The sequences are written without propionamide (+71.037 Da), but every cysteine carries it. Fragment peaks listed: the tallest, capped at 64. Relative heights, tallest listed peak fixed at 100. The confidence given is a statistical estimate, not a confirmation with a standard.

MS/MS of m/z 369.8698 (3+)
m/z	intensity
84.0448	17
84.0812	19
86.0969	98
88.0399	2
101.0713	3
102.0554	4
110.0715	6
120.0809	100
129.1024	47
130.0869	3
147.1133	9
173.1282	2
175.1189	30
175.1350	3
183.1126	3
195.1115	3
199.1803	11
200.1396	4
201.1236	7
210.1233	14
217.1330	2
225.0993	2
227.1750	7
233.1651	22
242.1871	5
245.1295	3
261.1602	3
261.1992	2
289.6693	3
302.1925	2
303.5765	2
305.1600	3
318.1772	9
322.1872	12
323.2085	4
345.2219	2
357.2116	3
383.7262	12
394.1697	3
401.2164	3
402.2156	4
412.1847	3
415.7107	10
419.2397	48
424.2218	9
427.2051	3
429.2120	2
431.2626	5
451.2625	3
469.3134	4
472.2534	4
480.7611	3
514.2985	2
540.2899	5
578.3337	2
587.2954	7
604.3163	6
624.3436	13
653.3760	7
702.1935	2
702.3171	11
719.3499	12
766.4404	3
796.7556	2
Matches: {"FLKDGQPFR": "99%"}
Modified residues: none
Elemental formula: C52H78N14O13
Monoisotopic mass: 1106.5873 Da
Error: +0.3 ppm
Protein match: Beta-galactosidase (GLB1, Q58D55)
Position in protein: 40-48
Species: Bos taurus
Neutral mass: 1106.588 Da
Labelled peaks:
84.0448	17	imm. Q-NH3
84.0812	19	imm. K-NH3
86.0969	98	imm. L/I
88.0399	2	imm. D
101.0713	3	imm. Q
102.0554	4	none
110.0715	6	none
120.0809	100	imm. F
129.1024	47	none
130.0869	3	none
147.1133	9	none
173.1282	2	none
175.1189	30	y1
175.1350	3	none
183.1126	3	none
195.1115	3	none
199.1803	11	none
200.1396	4	none
201.1236	7	none
210.1233	14	y3(2+)
217.1330	2	PF-CO internal
225.0993	2	none
227.1750	7	none
233.1651	22	a2
242.1871	5	LK internal
245.1295	3	PF internal
261.1602	3	b2
261.1992	2	none
289.6693	3	none
302.1925	2	none
303.5765	2	none
305.1600	3	y2-NH3
318.1772	9	none
322.1872	12	y2
323.2085	4	none
345.2219	2	none
357.2116	3	LKD internal
383.7262	12	none
394.1697	3	none
401.2164	3	none
402.2156	4	y3-NH3
412.1847	3	none
415.7107	10	y7-NH3(2+)
419.2397	48	y3
424.2218	9	y7(2+)
427.2051	3	none
429.2120	2	KDGQ internal
431.2626	5	none
451.2625	3	none
469.3134	4	none
472.2534	4	y8-NH3(2+)
480.7611	3	y8(2+)
514.2985	2	none
540.2899	5	none
578.3337	2	none
587.2954	7	y5-NH3
604.3163	6	y5
624.3436	13	none
653.3760	7	none
702.1935	2	none
702.3171	11	y6-NH3
719.3499	12	y6
766.4404	3	none
796.7556	2	none

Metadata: Source species: Bos taurus. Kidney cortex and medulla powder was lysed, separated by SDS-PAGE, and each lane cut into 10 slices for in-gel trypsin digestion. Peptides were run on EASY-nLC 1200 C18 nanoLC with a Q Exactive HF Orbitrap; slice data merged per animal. Recorded for this sample: strain: German Holstein; material: kidney cortex and medulla; medium: total mixed ration, 15% crude protein. The sample was digested using trypsin. Acquisition instrument: Q Exactive HF.